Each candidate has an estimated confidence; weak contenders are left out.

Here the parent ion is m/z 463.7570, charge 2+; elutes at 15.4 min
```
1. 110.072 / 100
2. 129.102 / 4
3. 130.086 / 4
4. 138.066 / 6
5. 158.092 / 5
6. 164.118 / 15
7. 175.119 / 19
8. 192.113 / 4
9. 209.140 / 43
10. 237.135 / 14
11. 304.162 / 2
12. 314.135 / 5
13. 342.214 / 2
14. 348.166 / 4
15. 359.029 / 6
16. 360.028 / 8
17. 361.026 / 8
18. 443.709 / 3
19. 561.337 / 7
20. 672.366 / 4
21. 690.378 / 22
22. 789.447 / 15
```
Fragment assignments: y1 +R at 175.119, y4 +RVM at 561.337, y5 +E at 690.378, y6 +V at 789.447, b2 +HV at 237.135, y1-NH3 at 158.092, y5-H2O at 672.366, b3-H2O at 348.166, a2 at 209.140, imm H at 110.072
Rank 1: HVERVMR [90%]
Mods: none | Monoisotopic mass: 925.4916 Da | Matched intensity: 77% | Bond coverage: 4 of 6 | Species: Mus musculus | Observed mass: 925.499 Da | Order not shown by the fragments: R4-M6

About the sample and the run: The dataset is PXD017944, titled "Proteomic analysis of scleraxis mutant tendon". Material from Mus musculus was analysed. The study asks how the tendon lineage factor scleraxis modulates tendon cell activity during growth. Plantaris tendons from wild type and scleraxis mutant mice were collected after 7 and 14 days of mechanical overload (n=4 per group) and analysed by label-free proteomics. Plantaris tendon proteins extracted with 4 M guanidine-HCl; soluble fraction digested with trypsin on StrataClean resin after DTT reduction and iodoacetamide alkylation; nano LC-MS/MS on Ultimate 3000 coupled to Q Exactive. Sample details: material: plantaris tendon; genotype: wild type; treatment: mechanical overload; time: 7 days overload; extract: 4 M guanidine-HCl soluble fraction. Proteins were proteolysed with trypsin. Tandem mass spectra were obtained on Q Exactive.